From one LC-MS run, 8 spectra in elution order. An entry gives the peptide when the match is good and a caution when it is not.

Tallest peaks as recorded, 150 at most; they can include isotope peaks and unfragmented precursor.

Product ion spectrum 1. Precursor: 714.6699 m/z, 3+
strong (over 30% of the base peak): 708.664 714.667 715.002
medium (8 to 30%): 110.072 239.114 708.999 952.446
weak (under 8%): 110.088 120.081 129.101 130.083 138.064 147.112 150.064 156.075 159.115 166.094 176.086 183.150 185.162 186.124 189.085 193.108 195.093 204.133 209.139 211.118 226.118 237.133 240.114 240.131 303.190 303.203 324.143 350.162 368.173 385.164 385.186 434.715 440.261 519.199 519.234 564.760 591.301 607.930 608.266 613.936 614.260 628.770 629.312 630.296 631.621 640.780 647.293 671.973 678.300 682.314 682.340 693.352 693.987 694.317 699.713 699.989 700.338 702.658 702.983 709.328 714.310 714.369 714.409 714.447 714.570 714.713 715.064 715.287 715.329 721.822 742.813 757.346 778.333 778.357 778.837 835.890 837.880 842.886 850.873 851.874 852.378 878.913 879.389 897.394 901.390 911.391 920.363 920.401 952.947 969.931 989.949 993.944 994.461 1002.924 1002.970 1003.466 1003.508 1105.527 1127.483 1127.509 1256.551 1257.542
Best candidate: HTFSGVASVESSSGEAFHVGK plus a sodium ion in place of a proton (+21.982 Da), site not determined (0.90)
Assigned peaks:
110.072,immonium H
120.081,immonium F
129.101,y1-H2O
147.112,y1
186.124,y2-H2O
204.133,y2
209.139,internal HV-CO
211.118,a2
237.133,internal HV
239.114,b2
303.203,y3
368.173,b3-H2O
385.186,b8-H2O²⁺
434.715,b9-H2O²⁺
440.261,y4
519.234,b10²⁺
628.770,y12²⁺
629.312,b6
640.780,b13-H2O²⁺
678.300,b14²⁺
682.340,b7-H2O
700.338,b7
708.664,parent-H2O³⁺
708.999,parent-H2O³⁺ iso1
709.328,parent-H2O³⁺ iso2
714.667,parent³⁺
715.002,parent³⁺ iso1
721.822,y14²⁺
742.813,b15²⁺
757.346,y15²⁺
778.333,b16²⁺
778.837,b16²⁺ iso1
851.874,b17²⁺
852.378,b17²⁺ iso1
878.913,y18²⁺
911.391,b18-H2O²⁺
920.401,b18²⁺
952.446,y19²⁺
952.947,y19²⁺ iso1
969.931,b19²⁺
993.944,y20-H2O²⁺
994.461,y20-NH3²⁺
1002.970,y20²⁺
1003.466,y20²⁺ iso1
1105.527,y11
1256.551,y12

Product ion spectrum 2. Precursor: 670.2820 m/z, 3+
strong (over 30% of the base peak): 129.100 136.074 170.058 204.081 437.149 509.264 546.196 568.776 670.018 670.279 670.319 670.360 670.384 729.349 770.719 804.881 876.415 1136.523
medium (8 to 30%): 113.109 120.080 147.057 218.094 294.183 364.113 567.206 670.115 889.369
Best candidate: C(cam)AC(cam)SNHE(me)PYFGYSGAFK (0.35); something unlisted (0.65)
Assigned peaks:
120.080,immonium F
129.100,y1-H2O
136.074,immonium Y
204.081,a2
294.183,y2
364.113,a3
437.149,b7²⁺
509.264,y5
567.206,b9²⁺
568.776,y10²⁺
670.279,parent³⁺
729.349,y7
876.415,y8
889.369,y15²⁺
1136.523,y10

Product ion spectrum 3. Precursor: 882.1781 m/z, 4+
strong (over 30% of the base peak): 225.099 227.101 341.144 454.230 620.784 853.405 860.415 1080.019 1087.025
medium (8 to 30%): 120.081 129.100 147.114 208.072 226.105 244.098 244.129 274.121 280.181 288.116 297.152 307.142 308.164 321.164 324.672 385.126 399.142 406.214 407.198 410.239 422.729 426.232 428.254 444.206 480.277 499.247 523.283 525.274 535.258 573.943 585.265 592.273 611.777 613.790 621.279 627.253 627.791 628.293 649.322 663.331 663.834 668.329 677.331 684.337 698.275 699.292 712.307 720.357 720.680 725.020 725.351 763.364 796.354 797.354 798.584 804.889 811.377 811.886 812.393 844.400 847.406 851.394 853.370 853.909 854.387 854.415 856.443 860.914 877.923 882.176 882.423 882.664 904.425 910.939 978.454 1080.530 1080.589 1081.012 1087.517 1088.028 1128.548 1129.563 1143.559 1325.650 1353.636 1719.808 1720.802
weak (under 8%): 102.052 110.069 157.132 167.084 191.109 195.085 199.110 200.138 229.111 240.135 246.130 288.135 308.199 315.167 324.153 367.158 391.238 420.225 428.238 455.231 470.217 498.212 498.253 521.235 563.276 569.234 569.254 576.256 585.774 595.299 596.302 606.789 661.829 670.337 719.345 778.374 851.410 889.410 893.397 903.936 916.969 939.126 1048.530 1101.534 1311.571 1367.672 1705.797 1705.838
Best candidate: no peptide assigned

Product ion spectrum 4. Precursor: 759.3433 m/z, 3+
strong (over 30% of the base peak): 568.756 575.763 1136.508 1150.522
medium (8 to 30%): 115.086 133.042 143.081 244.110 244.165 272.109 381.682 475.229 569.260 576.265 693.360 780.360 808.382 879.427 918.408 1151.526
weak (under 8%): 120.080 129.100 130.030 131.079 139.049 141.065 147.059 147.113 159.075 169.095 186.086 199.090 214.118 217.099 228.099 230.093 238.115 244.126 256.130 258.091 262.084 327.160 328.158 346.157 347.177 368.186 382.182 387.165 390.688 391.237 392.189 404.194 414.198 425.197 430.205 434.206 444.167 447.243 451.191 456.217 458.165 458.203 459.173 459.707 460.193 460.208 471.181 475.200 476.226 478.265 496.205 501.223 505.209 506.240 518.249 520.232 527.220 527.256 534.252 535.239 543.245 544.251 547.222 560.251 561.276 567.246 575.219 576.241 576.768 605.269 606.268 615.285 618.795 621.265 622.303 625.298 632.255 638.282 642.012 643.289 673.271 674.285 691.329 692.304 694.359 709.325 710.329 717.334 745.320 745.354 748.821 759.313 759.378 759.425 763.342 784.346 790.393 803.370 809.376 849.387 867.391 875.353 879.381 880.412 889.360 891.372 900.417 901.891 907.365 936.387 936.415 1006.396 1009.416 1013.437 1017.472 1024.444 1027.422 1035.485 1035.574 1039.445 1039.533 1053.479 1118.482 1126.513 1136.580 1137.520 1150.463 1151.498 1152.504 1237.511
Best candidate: AAANFFSASC(cam)VPC(pam)ADQSSFPK (0.90)
Modified residues: carbamidomethylation on C10 and propionamide on C13
Calculated monoisotopic mass: 2275.0038 Da
Assigned peaks:
115.086,a2
120.080,immonium F
133.042,immonium C(cam)
141.065,internal SA-H2O
143.081,b2
147.113,y1
159.075,internal SA
186.086,internal AN
214.118,b3
244.165,y2
328.158,b4
347.177,y6²⁺
391.237,y3
404.194,internal AANF
458.203,b5-NH3
475.229,b5
478.265,y4
567.246,y10-NH3²⁺
575.763,y10²⁺
576.265,y10²⁺ iso1
576.768,y10²⁺ iso2
605.269,b6-NH3
606.268,b6-NH3 iso1
622.303,b6
625.298,y11²⁺
691.329,b7-H2O
692.304,b7-NH3
693.360,y6
694.359,y6 iso1
709.325,b7
710.329,b7 iso1
748.821,y13²⁺
763.342,b8-NH3
780.360,b8
784.346,y14²⁺
808.382,y7
849.387,b9-H2O
867.391,b9
879.427,y8
1009.416,b10-H2O
1027.422,b10
1053.479,y9
1126.513,b11
1150.522,y10
1151.526,y10 iso1

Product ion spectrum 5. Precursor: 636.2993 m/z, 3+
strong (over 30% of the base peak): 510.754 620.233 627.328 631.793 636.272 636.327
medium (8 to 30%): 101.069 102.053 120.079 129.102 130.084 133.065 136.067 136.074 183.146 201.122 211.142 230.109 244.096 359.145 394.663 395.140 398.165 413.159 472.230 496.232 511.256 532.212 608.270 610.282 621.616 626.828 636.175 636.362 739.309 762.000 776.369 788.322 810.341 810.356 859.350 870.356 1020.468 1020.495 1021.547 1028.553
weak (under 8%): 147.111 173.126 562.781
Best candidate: DQDFNPAVPLAENFC(cam)R(me) (0.85); something unlisted (0.15)
Modified residues: carbamidomethylation on C15 and methylation on R16
Calculated monoisotopic mass: 1905.8679 Da
Assigned peaks:
120.079,immonium F
244.096,b2
496.232,y3
510.754,y8²⁺
511.256,y8²⁺ iso1
610.282,y4
620.233,b5
739.309,y5
788.322,b7
810.356,y6
870.356,b8-NH3
1020.495,y8

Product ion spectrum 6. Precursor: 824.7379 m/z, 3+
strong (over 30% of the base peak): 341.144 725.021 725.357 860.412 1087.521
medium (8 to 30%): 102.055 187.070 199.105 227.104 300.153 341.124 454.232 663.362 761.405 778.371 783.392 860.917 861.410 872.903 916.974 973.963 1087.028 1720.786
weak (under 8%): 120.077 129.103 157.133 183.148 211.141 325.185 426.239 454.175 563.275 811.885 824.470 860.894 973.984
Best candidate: DAIPENLPPLTADFAEDKD(me)VC(cam)K (0.15); DAIPENLPPLTADFAED(me)KDVC(cam)K (0.15); DAIPENLPPLTADFAEDK(me)DVC(cam)K (0.05); something unlisted (0.65)
Assigned peaks (top candidate):
102.055,immonium E
129.103,y1-H2O
187.070,b2
300.153,b3
325.185,internal NLP
341.144,internal PEN
454.232,internal IPEN
563.275,y9²⁺
663.362,y5
725.021,y19³⁺
725.357,y19³⁺ iso1
778.371,y6
811.885,y14²⁺
860.412,y15²⁺
860.917,y15²⁺ iso1
916.974,y16²⁺
973.984,y17²⁺
1087.028,y19²⁺
1087.521,y19²⁺ iso1

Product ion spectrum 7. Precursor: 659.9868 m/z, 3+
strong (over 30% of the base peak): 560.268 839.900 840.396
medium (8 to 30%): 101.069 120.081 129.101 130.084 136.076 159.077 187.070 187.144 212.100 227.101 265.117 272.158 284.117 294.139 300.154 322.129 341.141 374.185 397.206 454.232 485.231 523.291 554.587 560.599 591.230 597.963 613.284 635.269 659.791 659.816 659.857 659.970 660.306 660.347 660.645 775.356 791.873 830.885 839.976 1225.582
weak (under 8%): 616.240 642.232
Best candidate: DAIPENLPPLTADFAEDK with a sodium ion in place of a proton (+21.982 Da) (unlocalised) (0.40); something unlisted (0.60)
Assigned peaks:
120.081,immonium F
129.101,y1-H2O
130.084,y1-NH3
159.077,a2
187.070,b2
227.101,internal PE
272.158,a3
284.117,y2
300.154,b3
341.141,internal PEN
397.206,b4
560.268,y15³⁺
560.599,y15³⁺ iso1
597.963,y16³⁺
613.284,y11²⁺
830.885,y15-H2O²⁺
839.900,y15²⁺
840.396,y15²⁺ iso1
1225.582,y11

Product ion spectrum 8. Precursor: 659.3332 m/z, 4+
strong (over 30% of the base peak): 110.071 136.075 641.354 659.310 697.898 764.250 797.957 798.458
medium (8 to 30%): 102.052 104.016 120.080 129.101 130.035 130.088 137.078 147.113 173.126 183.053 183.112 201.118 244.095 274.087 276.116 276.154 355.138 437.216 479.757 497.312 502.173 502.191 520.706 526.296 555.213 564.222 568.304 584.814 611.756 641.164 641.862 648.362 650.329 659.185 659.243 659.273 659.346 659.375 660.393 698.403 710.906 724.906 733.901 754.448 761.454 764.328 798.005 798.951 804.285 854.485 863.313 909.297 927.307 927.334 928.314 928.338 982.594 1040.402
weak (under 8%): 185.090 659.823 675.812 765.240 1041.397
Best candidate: M(ox)PC(cam)TED(me)YLSLILNRLC(cam)VLHEK (0.45); M(ox)PC(cam)TE(me)DYLSLILNRLC(cam)VLHEK (0.40); something unlisted (0.15)
Assigned peaks (top candidate):
110.071,immonium H
129.101,y1-H2O
130.088,y1-NH3
136.075,immonium Y
137.078,immonium Y iso1
147.113,y1
276.154,y2
526.296,y4
584.814,y9²⁺
641.354,y10²⁺
697.898,y11²⁺
698.403,y11²⁺ iso1
754.448,y12²⁺
764.250,b6
797.957,y13²⁺
798.458,y13²⁺ iso1
854.485,y14²⁺
909.297,b7-H2O
927.334,b7
928.338,b7 iso1
1040.402,b8
1041.397,b8 iso1

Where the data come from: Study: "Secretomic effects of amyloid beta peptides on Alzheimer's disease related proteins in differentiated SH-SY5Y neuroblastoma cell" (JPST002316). Species sampled: Homo sapiens. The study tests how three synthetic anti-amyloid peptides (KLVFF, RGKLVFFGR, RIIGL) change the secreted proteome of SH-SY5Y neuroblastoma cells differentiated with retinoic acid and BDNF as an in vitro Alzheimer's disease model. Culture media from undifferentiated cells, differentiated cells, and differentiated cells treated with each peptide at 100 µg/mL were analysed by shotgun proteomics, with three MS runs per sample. Conditions of this sample: strain: SH-SY5Y; material: culture medium (secretome); treatment: none; medium: DMEM with 10% FBS; method: nanoLC ZenoTOF 7600 DDA. The peptides come from proteins digested with trypsin. Fragmentation mode: HCD.